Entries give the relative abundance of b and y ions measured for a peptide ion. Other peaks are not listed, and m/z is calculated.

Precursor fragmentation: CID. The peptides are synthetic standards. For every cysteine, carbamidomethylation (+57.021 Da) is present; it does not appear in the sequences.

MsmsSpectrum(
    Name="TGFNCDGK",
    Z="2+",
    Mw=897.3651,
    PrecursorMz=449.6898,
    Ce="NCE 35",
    peaks=[(147.113, 4.7, "y1"), (159.076, 17.5, "b2"), (204.134, 29.2, "y2"), (240.100, 0.4, "y4(2+)"), (297.121, 1.1, "y5(2+)"), (306.145, 15.8, "b3"), (319.161, 9.1, "y3"), (370.655, 65.4, "y6(2+)"), (399.166, 12.9, "y7(2+)"), (420.188, 11.7, "b4"), (479.192, 26.0, "y4"), (580.218, 4.8, "b5"), (593.235, 100.0, "y5"), (695.245, 43.7, "b6"), (740.303, 82.2, "y6"), (752.267, 6.9, "b7"), (797.325, 26.3, "y7")]
)

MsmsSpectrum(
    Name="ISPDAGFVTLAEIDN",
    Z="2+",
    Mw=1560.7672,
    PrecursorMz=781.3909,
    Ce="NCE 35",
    peaks=[(248.088, 8.8, "y2"), (361.172, 13.3, "y3"), (413.203, 4.0, "b4"), (484.240, 11.4, "b5"), (490.214, 26.7, "y4"), (541.262, 5.8, "b6"), (561.251, 73.8, "y5"), (674.336, 42.7, "y6"), (688.330, 51.0, "b7"), (775.383, 0.9, "y7"), (787.398, 6.9, "b8"), (874.452, 53.4, "y8"), (888.446, 25.7, "b9"), (1001.530, 100.0, "b10"), (1021.520, 6.2, "y9"), (1072.567, 46.3, "b11"), (1078.542, 22.4, "y10"), (1149.579, 7.0, "y11"), (1201.610, 19.5, "b12"), (1264.606, 0.6, "y12"), (1314.694, 17.7, "b13"), (1429.721, 7.2, "b14")]
)

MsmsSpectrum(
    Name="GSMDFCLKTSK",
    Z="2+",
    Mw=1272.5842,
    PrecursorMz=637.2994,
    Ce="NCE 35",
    peaks=[(234.145, 13.1, "y2"), (276.101, 3.4, "b3"), (335.193, 51.5, "y3"), (368.705, 2.7, "y6(2+)"), (391.128, 19.3, "b4"), (442.239, 30.0, "y7(2+)"), (463.287, 36.5, "y4"), (470.207, 1.0, "b8(2+)"), (499.752, 40.0, "y8(2+)"), (538.197, 13.5, "b5"), (564.247, 3.0, "b10(2+)"), (565.273, 94.2, "y9(2+)"), (576.372, 33.5, "y5"), (608.789, 43.5, "y10(2+)"), (698.227, 8.5, "b6"), (736.402, 76.3, "y6"), (811.311, 21.1, "b7"), (883.471, 100.0, "y7"), (939.406, 14.8, "b8"), (998.498, 62.8, "y8"), (1040.454, 24.2, "b9"), (1127.486, 19.1, "b10"), (1129.538, 10.3, "y9"), (1216.570, 0.2, "y10")]
)

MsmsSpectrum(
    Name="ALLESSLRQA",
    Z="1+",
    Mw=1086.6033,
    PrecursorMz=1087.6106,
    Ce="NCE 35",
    peaks=[(374.215, 2.1, "y3"), (427.255, 7.8, "b4"), (487.299, 6.3, "y4"), (514.287, 80.2, "b5"), (574.331, 8.5, "y5"), (601.319, 5.4, "b6"), (661.363, 100.0, "y6"), (714.403, 4.5, "b7"), (790.405, 4.2, "y7"), (870.504, 92.3, "b8"), (903.489, 5.6, "y8"), (998.563, 39.2, "b9"), (1016.573, 95.9, "y9")]
)

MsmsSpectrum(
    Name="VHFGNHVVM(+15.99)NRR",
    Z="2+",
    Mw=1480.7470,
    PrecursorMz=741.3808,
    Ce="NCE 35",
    peaks=[(237.135, 22.4, "b2"), (331.220, 6.5, "y2"), (384.203, 15.5, "b3"), (445.263, 5.8, "y3"), (445.735, 5.8, "b8(2+)"), (464.251, 4.5, "y7(2+)"), (519.253, 0.9, "b9(2+)"), (549.783, 16.2, "y9(2+)"), (555.267, 17.8, "b5"), (576.274, 2.1, "b10(2+)"), (592.298, 10.1, "y4"), (623.317, 42.7, "y10(2+)"), (654.325, 23.8, "b11(2+)"), (691.367, 16.0, "y5"), (691.847, 100.0, "y11(2+)"), (692.326, 100.0, "b6"), (790.435, 5.7, "y6"), (791.395, 26.8, "b7"), (890.463, 21.6, "b8"), (927.494, 14.9, "y7"), (1037.499, 6.4, "b9"), (1041.537, 1.8, "y8"), (1098.558, 1.4, "y9"), (1151.542, 7.4, "b10"), (1245.627, 2.4, "y10"), (1307.643, 57.1, "b11")]
)

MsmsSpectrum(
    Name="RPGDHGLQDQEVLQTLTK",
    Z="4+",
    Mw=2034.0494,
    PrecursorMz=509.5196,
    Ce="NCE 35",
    peaks=[(147.113, 0.8, "y1"), (156.095, 0.1, "b3(2+)"), (181.126, 0.2, "y3(2+)"), (188.428, 0.1, "b5(3+)"), (207.435, 0.2, "b6(3+)"), (231.650, 0.7, "y4(2+)"), (245.130, 0.8, "b7(3+)"), (248.160, 6.4, "y2"), (254.161, 1.2, "b2"), (282.138, 0.6, "b5(2+)"), (295.679, 3.1, "y5(2+)"), (311.183, 0.7, "b3"), (326.158, 0.8, "b9(3+)"), (352.221, 12.1, "y6(2+)"), (361.245, 3.7, "y3"), (367.191, 1.5, "b7(2+)"), (368.844, 7.7, "b10(3+)"), (401.755, 11.1, "y7(2+)"), (411.858, 36.5, "b11(3+)"), (426.210, 1.9, "b4"), (431.220, 7.0, "b8(2+)"), (444.881, 61.1, "b12(3+)"), (462.292, 12.2, "y4"), (466.277, 6.5, "y8(2+)"), (482.576, 27.5, "b13(3+)"), (488.733, 9.2, "b9(2+)"), (525.262, 3.5, "b14(3+)"), (530.306, 2.0, "y9(2+)"), (537.290, 0.6, "y14(3+)"), (552.763, 17.9, "b10(2+)"), (558.945, 8.0, "b15(3+)"), (563.268, 1.8, "b5"), (575.632, 2.9, "y15(3+)"), (590.351, 33.3, "y5"), (596.639, 9.7, "b16(3+)"), (617.284, 100.0, "b11(2+)"), (620.290, 0.5, "b6"), (626.990, 1.2, "y17(3+)"), (630.322, 19.9, "b17(3+)"), (666.818, 53.6, "b12(2+)"), (703.435, 41.1, "y6"), (708.391, 0.7, "y12(2+)"), (723.360, 4.8, "b13(2+)"), (733.374, 0.3, "b7"), (736.901, 0.4, "y13(2+)"), (787.390, 2.4, "b14(2+)"), (802.503, 10.0, "y7"), (805.431, 0.8, "y14(2+)"), (837.913, 1.2, "b15(2+)"), (861.433, 0.2, "b8"), (891.455, 0.2, "y16(2+)"), (894.455, 0.8, "b16(2+)"), (931.546, 2.6, "y8"), (976.460, 0.1, "b9")]
)

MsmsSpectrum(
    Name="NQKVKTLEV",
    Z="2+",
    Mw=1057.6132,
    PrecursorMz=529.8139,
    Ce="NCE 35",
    peaks=[(243.109, 37.8, "b2"), (247.129, 9.8, "y2"), (295.181, 1.6, "y5(2+)"), (350.211, 1.7, "b6(2+)"), (360.213, 3.9, "y3"), (371.204, 7.6, "b3"), (408.763, 8.4, "y7(2+)"), (461.261, 5.9, "y4"), (470.272, 32.8, "b4"), (471.274, 100.0, "b8(2+)"), (472.792, 13.8, "y8(2+)"), (589.356, 28.1, "y5"), (598.367, 8.1, "b5"), (688.424, 46.3, "y6"), (699.415, 31.0, "b6"), (812.499, 23.5, "b7"), (816.519, 65.5, "y7"), (941.541, 3.5, "b8"), (944.578, 0.5, "y8")]
)

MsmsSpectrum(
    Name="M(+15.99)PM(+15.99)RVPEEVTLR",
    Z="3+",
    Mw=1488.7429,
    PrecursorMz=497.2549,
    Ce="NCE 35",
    peaks=[(175.119, 3.2, "y1"), (195.129, 2.5, "y3(2+)"), (245.095, 6.6, "b2"), (274.620, 10.3, "b4(2+)"), (288.203, 5.0, "y2"), (309.184, 3.6, "y5(2+)"), (324.154, 17.1, "b5(2+)"), (372.680, 7.5, "b6(2+)"), (373.706, 6.1, "y6(2+)"), (389.251, 24.7, "y3"), (392.131, 4.6, "b3"), (422.232, 44.9, "y7(2+)"), (437.202, 15.5, "b7(2+)"), (471.766, 5.4, "y8(2+)"), (488.319, 100.0, "y4"), (501.723, 1.4, "b8(2+)"), (548.232, 3.6, "b4"), (549.817, 19.2, "y9(2+)"), (551.257, 10.7, "b9(2+)"), (601.781, 4.7, "b10(2+)"), (617.362, 26.1, "y5"), (623.335, 48.5, "y10(2+)"), (647.300, 21.4, "b5"), (658.323, 1.4, "b11(2+)"), (671.861, 35.7, "y11(2+)"), (744.353, 1.2, "b6"), (746.404, 10.9, "y6"), (843.457, 43.7, "y7"), (873.396, 1.5, "b7"), (942.525, 0.5, "y8"), (1002.438, 1.6, "b8")]
)

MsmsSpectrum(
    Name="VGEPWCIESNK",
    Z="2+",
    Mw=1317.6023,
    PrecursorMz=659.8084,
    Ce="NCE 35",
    peaks=[(261.156, 1.1, "y2"), (286.140, 8.8, "b3"), (348.188, 8.4, "y3"), (375.676, 0.1, "y6(2+)"), (383.193, 1.3, "b4"), (468.716, 2.9, "y7(2+)"), (477.230, 12.3, "y4"), (517.242, 100.0, "y8(2+)"), (569.272, 3.9, "b5"), (581.763, 7.3, "y9(2+)"), (590.314, 6.5, "y5"), (610.274, 4.5, "y10(2+)"), (729.302, 3.1, "b6"), (750.345, 12.4, "y6"), (842.387, 7.7, "b7"), (936.424, 4.8, "y7"), (971.429, 6.0, "b8"), (1033.477, 53.6, "y8"), (1058.461, 1.0, "b9"), (1162.520, 1.3, "y9"), (1172.504, 1.1, "b10"), (1219.541, 2.0, "y10")]
)

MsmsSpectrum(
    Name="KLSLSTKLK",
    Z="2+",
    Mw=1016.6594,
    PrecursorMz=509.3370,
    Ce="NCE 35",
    peaks=[(147.113, 3.0, "y1"), (242.186, 19.9, "b2"), (245.173, 0.5, "y4(2+)"), (260.197, 8.7, "y2"), (265.171, 0.5, "b5(2+)"), (315.695, 0.2, "b6(2+)"), (329.218, 5.6, "b3"), (345.231, 1.3, "y6(2+)"), (379.742, 1.1, "b7(2+)"), (388.292, 3.4, "y3"), (388.747, 3.4, "y7(2+)"), (436.284, 7.3, "b8(2+)"), (442.302, 7.1, "b4"), (445.289, 24.0, "y8(2+)"), (489.340, 7.2, "y4"), (529.334, 1.8, "b5"), (576.372, 19.4, "y5"), (630.382, 8.7, "b6"), (689.456, 9.9, "y6"), (758.477, 27.9, "b7"), (776.488, 100.0, "y7"), (871.561, 34.3, "b8"), (889.572, 74.6, "y8")]
)

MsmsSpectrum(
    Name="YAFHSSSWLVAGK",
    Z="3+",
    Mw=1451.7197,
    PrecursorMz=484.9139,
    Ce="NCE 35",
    peaks=[(147.113, 2.3, "y1"), (187.624, 5.3, "y4(2+)"), (204.134, 10.1, "y2"), (235.108, 16.4, "b2"), (244.166, 10.1, "y5(2+)"), (260.121, 1.3, "b4(2+)"), (275.171, 34.5, "y3"), (303.637, 1.8, "b5(2+)"), (337.205, 14.5, "y6(2+)"), (347.153, 2.1, "b6(2+)"), (374.240, 100.0, "y4"), (380.721, 4.1, "y7(2+)"), (382.176, 6.5, "b3"), (390.669, 2.6, "b7(2+)"), (424.237, 1.0, "y8(2+)"), (467.753, 6.7, "y9(2+)"), (487.324, 2.0, "y5"), (519.235, 4.7, "b4"), (536.283, 2.2, "y10(2+)"), (540.251, 37.1, "b9(2+)"), (589.785, 11.1, "b10(2+)"), (606.267, 1.8, "b5"), (609.817, 84.6, "y11(2+)"), (625.304, 4.8, "b11(2+)"), (645.336, 35.5, "y12(2+)"), (653.814, 1.9, "b12(2+)"), (673.403, 15.7, "y6"), (693.299, 5.5, "b6"), (760.435, 7.4, "y7"), (780.331, 14.5, "b7"), (847.467, 1.8, "y8"), (934.499, 3.9, "y9"), (966.410, 17.4, "b8"), (1071.558, 0.1, "y10"), (1079.495, 4.6, "b9")]
)

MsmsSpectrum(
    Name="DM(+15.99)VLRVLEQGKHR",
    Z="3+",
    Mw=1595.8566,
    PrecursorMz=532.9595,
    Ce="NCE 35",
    peaks=[(156.593, 1.7, "y2(2+)"), (175.119, 28.1, "y1"), (220.640, 3.9, "y3(2+)"), (249.151, 4.6, "y4(2+)"), (263.070, 24.9, "b2"), (312.178, 36.3, "y2"), (313.180, 25.1, "y5(2+)"), (316.165, 10.6, "b5(2+)"), (362.138, 11.0, "b3"), (365.699, 8.7, "b6(2+)"), (377.701, 6.4, "y6(2+)"), (422.241, 9.0, "b7(2+)"), (434.243, 12.0, "y7(2+)"), (440.273, 20.2, "y3"), (475.222, 20.7, "b4"), (483.778, 17.0, "y8(2+)"), (497.294, 80.3, "y4"), (550.792, 8.3, "b9(2+)"), (561.828, 18.2, "y9(2+)"), (579.303, 5.3, "b10(2+)"), (618.370, 59.0, "y10(2+)"), (625.353, 41.7, "y5"), (631.323, 20.8, "b5"), (643.350, 13.2, "b11(2+)"), (667.904, 100.0, "y11(2+)"), (711.880, 11.1, "b12(2+)"), (730.392, 20.2, "b6"), (741.422, 5.2, "y12(2+)"), (754.395, 30.0, "y6"), (843.476, 15.1, "b7"), (867.480, 3.9, "y7"), (966.548, 2.1, "y8"), (972.518, 21.9, "b8"), (1100.577, 4.0, "b9"), (1122.649, 0.1, "y9"), (1157.598, 3.3, "b10"), (1285.693, 2.4, "b11")]
)

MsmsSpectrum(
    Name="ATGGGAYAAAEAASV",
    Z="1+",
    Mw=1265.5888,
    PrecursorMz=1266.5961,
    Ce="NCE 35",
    peaks=[(415.194, 0.6, "b6"), (476.235, 0.4, "y5"), (547.272, 0.4, "y6"), (578.257, 3.5, "b7"), (618.309, 2.3, "y7"), (649.294, 8.3, "b8"), (689.346, 5.3, "y8"), (720.331, 15.2, "b9"), (791.368, 15.8, "b10"), (852.410, 4.6, "y9"), (920.411, 40.4, "b11"), (923.447, 0.4, "y10"), (980.468, 0.5, "y11"), (991.448, 67.1, "b12"), (1037.490, 0.7, "y12"), (1062.485, 100.0, "b13"), (1094.511, 6.6, "y13"), (1149.517, 64.1, "b14"), (1195.559, 0.6, "y14")]
)

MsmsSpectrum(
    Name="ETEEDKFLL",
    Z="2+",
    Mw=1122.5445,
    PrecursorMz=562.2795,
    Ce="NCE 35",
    peaks=[(231.098, 10.0, "b2"), (245.186, 39.4, "y2"), (318.192, 3.0, "y5(2+)"), (360.140, 6.9, "b3"), (366.656, 0.9, "b6(2+)"), (382.713, 1.0, "y6(2+)"), (392.254, 12.8, "y3"), (440.190, 7.5, "b7(2+)"), (447.234, 18.4, "y7(2+)"), (489.183, 9.1, "b4"), (496.732, 94.1, "b8(2+)"), (520.349, 28.7, "y4"), (604.210, 7.6, "b5"), (635.376, 37.4, "y5"), (732.305, 10.5, "b6"), (764.419, 26.8, "y6"), (879.373, 34.3, "b7"), (893.461, 33.7, "y7"), (992.457, 100.0, "b8"), (994.509, 3.9, "y8")]
)